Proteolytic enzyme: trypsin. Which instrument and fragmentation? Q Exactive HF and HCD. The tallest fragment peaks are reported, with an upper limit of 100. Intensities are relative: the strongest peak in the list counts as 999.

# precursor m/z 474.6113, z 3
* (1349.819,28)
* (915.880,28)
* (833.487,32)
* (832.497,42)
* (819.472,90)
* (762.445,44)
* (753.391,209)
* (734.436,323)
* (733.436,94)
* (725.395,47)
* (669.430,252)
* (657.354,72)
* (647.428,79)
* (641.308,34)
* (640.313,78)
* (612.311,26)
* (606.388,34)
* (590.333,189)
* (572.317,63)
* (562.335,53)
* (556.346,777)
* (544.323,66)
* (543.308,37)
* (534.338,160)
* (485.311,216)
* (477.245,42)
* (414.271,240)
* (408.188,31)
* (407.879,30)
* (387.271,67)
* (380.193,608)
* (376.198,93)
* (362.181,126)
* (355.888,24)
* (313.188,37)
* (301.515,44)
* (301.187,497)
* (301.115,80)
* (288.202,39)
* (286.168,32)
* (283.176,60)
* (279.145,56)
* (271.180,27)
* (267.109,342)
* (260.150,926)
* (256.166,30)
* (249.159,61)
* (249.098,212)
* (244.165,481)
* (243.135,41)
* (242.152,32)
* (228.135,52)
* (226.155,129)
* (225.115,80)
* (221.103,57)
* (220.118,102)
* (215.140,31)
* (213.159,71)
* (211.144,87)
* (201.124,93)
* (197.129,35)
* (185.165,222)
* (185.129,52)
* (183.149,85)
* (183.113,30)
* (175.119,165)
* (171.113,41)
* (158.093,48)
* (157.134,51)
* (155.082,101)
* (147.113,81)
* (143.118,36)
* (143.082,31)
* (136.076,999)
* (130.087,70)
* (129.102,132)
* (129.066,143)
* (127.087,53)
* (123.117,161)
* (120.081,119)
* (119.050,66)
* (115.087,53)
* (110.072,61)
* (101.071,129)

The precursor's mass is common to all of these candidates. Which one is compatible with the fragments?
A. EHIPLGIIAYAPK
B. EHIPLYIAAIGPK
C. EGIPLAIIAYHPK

Answer: B, EHIPLYIAAIGPK.

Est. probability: 0.99
Fragment assignments: 110.072 -> immonium H, 115.087 -> AA-CO internal, 127.087 -> GP-CO internal, 129.102 -> y1-H2O, 130.087 -> y1-NH3, 136.076 -> immonium Y, 143.082 -> AA internal, 143.118 -> IG-CO internal, 147.113 -> y1, 155.082 -> GP internal, 157.134 -> IA-CO internal, 171.113 -> IG internal, 183.149 -> IP-CO internal, 185.129 -> IA internal, 211.144 -> IP internal, 226.155 -> y2-H2O, 242.152 -> AIG internal, 244.165 -> y2, 249.098 -> b2-H2O, 256.166 -> IAA internal, 267.109 -> b2, 283.176 -> y3-H2O, 301.187 -> y3, 313.188 -> AAIG internal, 362.181 -> b3-H2O, 380.193 -> b3, 414.271 -> y4, 477.245 -> b4, 485.311 -> y5, 556.346 -> y6, 562.335 -> a5, 572.317 -> b5-H2O, 590.333 -> b5, 669.430 -> y7, 725.395 -> a6, 753.391 -> b6, 832.497 -> y8